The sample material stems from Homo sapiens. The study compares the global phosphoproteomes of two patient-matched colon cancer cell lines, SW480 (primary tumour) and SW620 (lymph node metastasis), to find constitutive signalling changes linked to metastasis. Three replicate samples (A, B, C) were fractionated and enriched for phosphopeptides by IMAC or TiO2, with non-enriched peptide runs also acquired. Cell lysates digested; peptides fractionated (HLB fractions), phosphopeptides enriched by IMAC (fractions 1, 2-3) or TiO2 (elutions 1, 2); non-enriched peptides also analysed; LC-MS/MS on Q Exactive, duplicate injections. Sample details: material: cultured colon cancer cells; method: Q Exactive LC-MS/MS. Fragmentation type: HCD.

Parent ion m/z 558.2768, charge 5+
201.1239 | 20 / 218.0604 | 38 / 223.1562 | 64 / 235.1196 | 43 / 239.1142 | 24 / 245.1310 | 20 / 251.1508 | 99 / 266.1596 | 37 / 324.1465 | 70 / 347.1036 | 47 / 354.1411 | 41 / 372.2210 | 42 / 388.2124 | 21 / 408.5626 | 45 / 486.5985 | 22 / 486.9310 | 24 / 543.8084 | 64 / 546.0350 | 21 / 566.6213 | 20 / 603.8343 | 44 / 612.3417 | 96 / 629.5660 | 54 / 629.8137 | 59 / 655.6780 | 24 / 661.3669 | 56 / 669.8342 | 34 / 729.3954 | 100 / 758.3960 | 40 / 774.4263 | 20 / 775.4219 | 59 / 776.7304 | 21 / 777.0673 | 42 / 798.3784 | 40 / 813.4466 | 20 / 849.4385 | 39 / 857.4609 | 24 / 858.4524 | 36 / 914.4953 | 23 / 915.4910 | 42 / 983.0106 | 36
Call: IC[+57.0215]GEFSEHLQEPHHTLEAMLRPR - probable
Monoisotopic mass: 2786.3381 Da | Mass error: +3.4 ppm | Intensity explained: 42%
Marked peaks: 347.1036 internal C[+57.0215]GE, 354.1411 internal SEH, 372.2210 y6 2+, 408.5626 y10 3+, 486.5985 y12 3+, 486.9310 y12 3+ iso1, 543.8084 y9 2+, 603.8343 y10-NH3 2+, 612.3417 y10 2+, 655.6780 y16 3+, 729.3954 y12 2+, 776.7304 y19 3+, 777.0673 y19 3+ iso1, 849.4385 y14-NH3 2+, 914.4953 y15 2+, 983.0106 y16 2+